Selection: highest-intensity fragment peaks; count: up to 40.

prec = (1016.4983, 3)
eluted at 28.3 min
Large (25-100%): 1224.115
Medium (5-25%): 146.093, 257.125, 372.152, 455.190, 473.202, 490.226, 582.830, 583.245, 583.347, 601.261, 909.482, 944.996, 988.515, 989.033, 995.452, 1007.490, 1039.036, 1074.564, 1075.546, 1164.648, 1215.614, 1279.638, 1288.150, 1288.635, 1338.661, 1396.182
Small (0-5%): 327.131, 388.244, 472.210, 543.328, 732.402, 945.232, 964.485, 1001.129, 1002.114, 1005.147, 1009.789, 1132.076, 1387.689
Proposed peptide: (cam)-AQDTQPSDATSAPGAEGLEPPAAREPALSR
Estimated probability: 0.40
Measured neutral mass: 3046.473 Da
Interpreted peaks:
543.328  y5+
1164.648  y11+
582.830  y11++
732.402  y14++
909.482  y18++
944.996  y19++
988.515  y20++
1039.036  y21++
1074.564  y22++
1132.076  y23++
1224.115  y25++
1288.150  y26++
1338.661  y27++
1396.182  y28++
257.125  b2+
372.152  b3+
473.202  b4+
601.261  b5+
1215.614  y25-NH3++
1279.638  y26-NH3++
1387.689  y28-NH3++
455.190  b4-H2O+
583.245  b5-H2O+

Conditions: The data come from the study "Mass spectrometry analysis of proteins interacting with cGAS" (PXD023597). The specimen is from Homo sapiens. The sample: strain: HEK293A; material: cell lysate immunoprecipitate; extract: S-protein agarose pull-down, SDS-PAGE gel slices, trypsin digest. Digest: trypsin. Acquisition: HCD on LTQ Orbitrap Elite.